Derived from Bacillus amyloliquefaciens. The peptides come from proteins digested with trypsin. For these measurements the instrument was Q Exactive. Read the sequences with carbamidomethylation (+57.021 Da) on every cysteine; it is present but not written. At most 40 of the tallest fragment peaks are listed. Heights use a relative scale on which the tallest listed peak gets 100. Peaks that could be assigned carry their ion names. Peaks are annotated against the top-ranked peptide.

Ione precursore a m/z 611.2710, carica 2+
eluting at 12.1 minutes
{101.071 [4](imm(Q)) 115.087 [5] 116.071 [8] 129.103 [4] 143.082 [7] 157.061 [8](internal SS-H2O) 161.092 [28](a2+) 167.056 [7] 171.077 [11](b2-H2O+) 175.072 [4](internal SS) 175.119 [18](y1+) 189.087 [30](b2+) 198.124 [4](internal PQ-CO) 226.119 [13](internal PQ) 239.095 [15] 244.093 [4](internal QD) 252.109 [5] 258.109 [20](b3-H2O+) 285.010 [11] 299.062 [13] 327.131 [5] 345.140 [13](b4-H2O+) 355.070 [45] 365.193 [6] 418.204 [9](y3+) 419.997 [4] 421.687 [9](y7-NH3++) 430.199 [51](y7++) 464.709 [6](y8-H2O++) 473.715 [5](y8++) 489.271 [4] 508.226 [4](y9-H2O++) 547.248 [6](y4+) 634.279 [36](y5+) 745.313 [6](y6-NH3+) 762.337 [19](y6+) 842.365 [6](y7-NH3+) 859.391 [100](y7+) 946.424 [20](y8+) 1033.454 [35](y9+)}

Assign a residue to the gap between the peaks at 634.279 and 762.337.
Peak-to-peak difference 128.058; matches glutamine (Q), residue mass 128.059.

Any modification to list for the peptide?
No reportable modification.

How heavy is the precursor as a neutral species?
(m/z − 1.00728) × 2 = 1220.527 Da.

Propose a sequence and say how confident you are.
TSSSPQSEQDR - very high, 99%

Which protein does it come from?
Two-component response regulator ComA (comA, A3KLB8), residues 143 to 153; the same sequence is also encoded elsewhere (other genes: 2).

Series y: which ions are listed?
y1, y3, y4, y5, y6, y7, y8 and y9.